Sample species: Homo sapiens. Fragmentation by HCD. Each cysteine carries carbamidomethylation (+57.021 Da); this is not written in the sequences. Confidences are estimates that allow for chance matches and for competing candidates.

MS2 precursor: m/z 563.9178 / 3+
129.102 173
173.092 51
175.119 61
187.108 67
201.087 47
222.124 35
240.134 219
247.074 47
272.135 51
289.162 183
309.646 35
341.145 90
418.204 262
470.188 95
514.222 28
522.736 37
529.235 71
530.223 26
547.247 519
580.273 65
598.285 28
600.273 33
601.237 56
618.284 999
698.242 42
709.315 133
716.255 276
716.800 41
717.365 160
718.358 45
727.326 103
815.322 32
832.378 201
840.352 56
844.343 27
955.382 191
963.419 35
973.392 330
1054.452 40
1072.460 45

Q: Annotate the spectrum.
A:
y1: 175.119
y2: 289.162
y3: 418.204
y4: 547.247
y5: 618.284
y5 2+: 309.646
y7: 832.378
y8: 963.419
y13 2+: 716.800
b6: 598.285
b7: 727.326
b9: 973.392
b10: 1072.460
y2-NH3: 272.135
y4-H2O: 529.235
y4-NH3: 530.223
y5-H2O: 600.273
b2-H2O: 240.134
b6-H2O: 580.273
b7-H2O: 709.315
b8-H2O: 840.352
b9-H2O: 955.382
b10-H2O: 1054.452
internal AE-CO: 173.092
internal AE: 201.087
internal MD: 247.074
internal PGGE: 341.145
internal PGGEE: 470.188

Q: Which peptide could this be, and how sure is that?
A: EKPGGEEMDVAEENR - 0.99

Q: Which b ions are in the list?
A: b6, b7, b9 and b10.